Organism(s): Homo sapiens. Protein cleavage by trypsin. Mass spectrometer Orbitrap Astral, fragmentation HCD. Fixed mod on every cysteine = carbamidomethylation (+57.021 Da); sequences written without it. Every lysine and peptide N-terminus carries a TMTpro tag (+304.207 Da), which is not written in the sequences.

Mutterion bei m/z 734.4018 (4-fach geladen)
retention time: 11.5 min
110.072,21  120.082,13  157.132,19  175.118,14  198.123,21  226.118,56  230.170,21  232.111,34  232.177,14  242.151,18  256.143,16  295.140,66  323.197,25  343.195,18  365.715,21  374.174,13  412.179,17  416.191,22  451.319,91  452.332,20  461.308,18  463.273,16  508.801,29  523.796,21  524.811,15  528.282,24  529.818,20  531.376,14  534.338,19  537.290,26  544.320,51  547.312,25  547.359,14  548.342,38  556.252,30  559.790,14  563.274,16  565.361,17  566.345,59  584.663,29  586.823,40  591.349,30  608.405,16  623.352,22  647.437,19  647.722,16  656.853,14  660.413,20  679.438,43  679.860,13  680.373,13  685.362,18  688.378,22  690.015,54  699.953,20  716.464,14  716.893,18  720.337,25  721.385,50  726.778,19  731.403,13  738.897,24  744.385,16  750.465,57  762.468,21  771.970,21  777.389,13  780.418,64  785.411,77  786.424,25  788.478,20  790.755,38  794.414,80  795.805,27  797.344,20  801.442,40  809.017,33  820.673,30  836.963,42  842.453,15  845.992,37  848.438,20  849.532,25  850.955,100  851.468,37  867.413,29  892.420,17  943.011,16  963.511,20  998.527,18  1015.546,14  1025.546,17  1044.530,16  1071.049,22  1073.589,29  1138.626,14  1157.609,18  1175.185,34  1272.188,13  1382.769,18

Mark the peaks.
  451.319 y1 +K
  566.345 y2 +D
  750.465 y4 +AI
  849.532 y5 +V
  537.290 b7^2
  586.823 b8^2 +V
  679.860 b9^2 +W
  794.414 b11^2 +TQ
  850.955 b12^2 +L
  963.511 b14^2 +PQ
  780.418 y11-17^2
  998.527 b6-18
  528.282 b7-18^2
  721.385 b10-18^2
  785.411 b11-18^2
  343.195 internal TQL
  416.191 internal WTQ
  556.252 internal PQCVA
  110.072 imm. H

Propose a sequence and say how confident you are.
SITCIHGVWTQLPQCVAIDK
Posterior probability: 99%

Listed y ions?
y1, y2, y4 and y5.

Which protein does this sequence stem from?
Complement factor H (CFH, P08603), residues 730 to 749.

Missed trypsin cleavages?
No, none.

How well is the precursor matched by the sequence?
The calculated m/z is 734.4011, so the error is +1.0 ppm.